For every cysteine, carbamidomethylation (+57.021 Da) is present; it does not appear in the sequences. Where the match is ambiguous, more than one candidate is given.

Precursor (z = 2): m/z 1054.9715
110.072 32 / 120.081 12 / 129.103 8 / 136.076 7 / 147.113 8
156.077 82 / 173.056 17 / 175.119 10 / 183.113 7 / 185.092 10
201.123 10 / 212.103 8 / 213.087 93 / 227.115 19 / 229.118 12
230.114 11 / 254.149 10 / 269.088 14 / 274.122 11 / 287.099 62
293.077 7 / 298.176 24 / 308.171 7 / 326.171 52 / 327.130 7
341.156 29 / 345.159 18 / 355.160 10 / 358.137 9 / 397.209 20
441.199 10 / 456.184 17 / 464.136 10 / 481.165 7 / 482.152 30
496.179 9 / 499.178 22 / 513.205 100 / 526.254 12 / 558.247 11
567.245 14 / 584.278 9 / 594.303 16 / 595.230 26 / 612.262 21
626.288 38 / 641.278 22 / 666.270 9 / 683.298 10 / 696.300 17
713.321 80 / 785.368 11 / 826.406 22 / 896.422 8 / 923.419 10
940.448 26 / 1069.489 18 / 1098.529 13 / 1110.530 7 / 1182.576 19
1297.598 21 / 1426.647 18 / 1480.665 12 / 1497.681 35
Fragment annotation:
156.077: y1
227.115: y2
341.156: y3
456.184: y4
513.205: y5
626.288: y6
713.321: y7
826.406: y8
940.448: y9
1069.489: y10
1182.576: y11
1297.598: y12
1426.647: y13
1497.681: y14
173.056: b2
287.099: b3
499.178: b5
612.262: b6
683.298: b7
496.179: y5-NH3
696.300: y7-NH3
923.419: y9-NH3
1480.665: y14-NH3
269.088: b3-H2O
481.165: b5-H2O
482.152: b5-NH3
595.230: b6-NH3
666.270: b7-NH3
183.113: internal LS-H2O
185.092: internal PD-CO
201.123: internal LS
212.103: internal NP
213.087: internal PD
229.118: internal DI
326.171: internal PDI
327.130: internal NPD
358.137: internal GDNA
397.209: internal PDIA
526.254: internal PDIAE
641.278: internal PDIAED
110.072: imm(H)
Proposed sequence: DGNPDIAEDLENLSIGDNAH
Est. probability: 0.99
Also possible: -
Precursor mass error: -0.5 ppm
Share of listed intensity explained: 81%
Observed mass: 2107.928 Da
Cleavage: one end was not made by the enzyme

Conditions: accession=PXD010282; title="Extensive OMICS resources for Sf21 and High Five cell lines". The study covers Spodoptera frugiperda and Trichoplusia ni. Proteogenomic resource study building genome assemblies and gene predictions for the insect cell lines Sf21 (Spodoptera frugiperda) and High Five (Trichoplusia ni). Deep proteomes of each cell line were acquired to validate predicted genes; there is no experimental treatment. The sample: strain: Sf21; material: cells; extract: tryptic peptides, high pH reversed-phase prefractionated; method: MaxQuant Andromeda peak list, HCD FTMS. Proteolysis: trypsin. Charge deconvolution was applied to those fragments whose charge was readable.